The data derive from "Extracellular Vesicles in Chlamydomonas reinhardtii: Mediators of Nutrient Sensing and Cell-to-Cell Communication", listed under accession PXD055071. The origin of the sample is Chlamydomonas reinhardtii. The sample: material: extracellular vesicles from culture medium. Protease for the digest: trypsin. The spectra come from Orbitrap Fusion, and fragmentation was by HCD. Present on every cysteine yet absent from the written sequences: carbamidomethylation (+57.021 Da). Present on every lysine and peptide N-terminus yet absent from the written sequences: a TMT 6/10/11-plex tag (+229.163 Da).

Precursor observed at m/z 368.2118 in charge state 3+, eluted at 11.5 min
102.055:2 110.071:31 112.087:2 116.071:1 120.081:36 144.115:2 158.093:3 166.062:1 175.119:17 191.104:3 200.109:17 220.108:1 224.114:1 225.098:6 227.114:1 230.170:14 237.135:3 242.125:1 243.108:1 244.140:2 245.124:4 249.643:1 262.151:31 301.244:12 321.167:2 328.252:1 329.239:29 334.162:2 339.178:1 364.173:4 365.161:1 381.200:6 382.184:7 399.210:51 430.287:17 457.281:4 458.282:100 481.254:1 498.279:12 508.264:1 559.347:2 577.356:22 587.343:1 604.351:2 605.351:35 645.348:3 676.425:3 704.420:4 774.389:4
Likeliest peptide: VEFVHSR
Estimated confidence: 99%
Modified residues: only the fixed ones
Elemental formula: C47[13C]4H80N13[15N]O13
Intensity explained: 94%
Backbone bonds with an ion: 6 of 6
Precursor neutral mass: 1101.614 Da
Order taken from the database: none
Assigned peaks:
- 458.282: b2
- 399.210: y3
- 120.081: Imm-F
- 605.351: b3
- 262.151: y2
- 110.071: Imm-H
- 329.239: b1
- 577.356: a3
- 200.109: y3++
- 430.287: a2
- 175.119: y1
- 230.170: whole tag
- 498.279: y4
- 301.244: a1
- 382.184: y3-NH3
- 381.200: y3-H2O
- 225.098: int. HS
- 245.124: y2-NH3
- 774.389: y6
- 704.420: b4
- 645.348: y5
- 158.093: y1-NH3
- 237.135: int. VH
- 191.104: y3-H2O++
- 676.425: a4
- 102.055: Imm-E
- 244.140: y2-H2O
- 112.087: Imm-R-NH3
- 249.643: y4++
- 481.254: y4-NH3
- 587.343: b3-H2O